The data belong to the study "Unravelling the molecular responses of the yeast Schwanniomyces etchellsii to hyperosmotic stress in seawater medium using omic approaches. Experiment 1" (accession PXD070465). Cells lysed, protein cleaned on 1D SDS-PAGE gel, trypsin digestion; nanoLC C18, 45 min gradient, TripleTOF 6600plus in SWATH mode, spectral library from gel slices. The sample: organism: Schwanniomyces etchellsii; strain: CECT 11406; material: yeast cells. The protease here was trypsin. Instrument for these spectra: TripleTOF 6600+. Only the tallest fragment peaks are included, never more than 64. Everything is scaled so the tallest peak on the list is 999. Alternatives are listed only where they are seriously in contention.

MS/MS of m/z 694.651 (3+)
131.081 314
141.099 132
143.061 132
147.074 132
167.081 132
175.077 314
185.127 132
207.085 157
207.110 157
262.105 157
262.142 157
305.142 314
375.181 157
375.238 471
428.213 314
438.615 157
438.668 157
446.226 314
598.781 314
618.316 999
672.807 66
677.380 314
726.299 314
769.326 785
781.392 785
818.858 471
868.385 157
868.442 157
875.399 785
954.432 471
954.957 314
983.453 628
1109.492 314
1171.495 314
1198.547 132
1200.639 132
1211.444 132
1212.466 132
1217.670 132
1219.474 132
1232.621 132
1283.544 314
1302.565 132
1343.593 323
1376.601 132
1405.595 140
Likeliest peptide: SSSALVSHDTNDSYDQISR
Match confidence: confident
Modified residues: none
Elemental formula: C84H132N26O36
Monoisotopic mass: 2080.9298 Da
Intensity explained: 52%
Cleavages seen: 10 of 18
Observed mass: 2080.931 Da
Annotation:
ion	m/z
y3	375.238
y5	618.316
y6	781.392
y8	983.453
y10	1198.547
y13^2+	769.326
y14^2+	818.858
y15^2+	875.399
b3	262.105
b5	446.226
b18^2+	954.432
b5-H2O	428.213
b13-H2O	1283.544
a2	147.074